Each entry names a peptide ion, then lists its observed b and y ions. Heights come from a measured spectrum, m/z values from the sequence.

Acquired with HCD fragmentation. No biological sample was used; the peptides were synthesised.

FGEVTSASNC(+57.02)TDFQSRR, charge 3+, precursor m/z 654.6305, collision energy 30
-----
907.908|38 = y16++
879.397|18 = y15++
814.876|46 = y14++
808.406|1 = y6
765.342|100 = y13++
714.818|42 = y12++
693.379|14 = y5
671.302|18 = y11++
635.783|12 = y10++
592.267|3 = y9++
535.246|2 = y8++
433.208|4 = b4
347.193|5 = y5++
334.140|37 = b3
205.097|32 = b2
175.119|7 = y1
-----

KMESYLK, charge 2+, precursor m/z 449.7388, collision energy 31
-----
770.375|100 = y6
752.365|11 = b6
510.292|24 = y4
476.217|5 = b4
423.260|10 = y3
389.185|5 = b3
385.691|1 = y6++
376.686|1 = b6++
260.197|28 = y2
147.113|64 = y1
-----

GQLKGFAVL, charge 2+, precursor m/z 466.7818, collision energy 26
-----
801.462|59 = b8
747.476|14 = y7
702.393|100 = b7
634.392|7 = y6
631.356|8 = b6
506.297|1 = y5
484.288|1 = b5
427.266|2 = b4
401.235|2 = b8++
351.700|5 = b7++
302.207|1 = y3
299.171|4 = b3
231.170|14 = y2
186.087|12 = b2
132.102|64 = y1
-----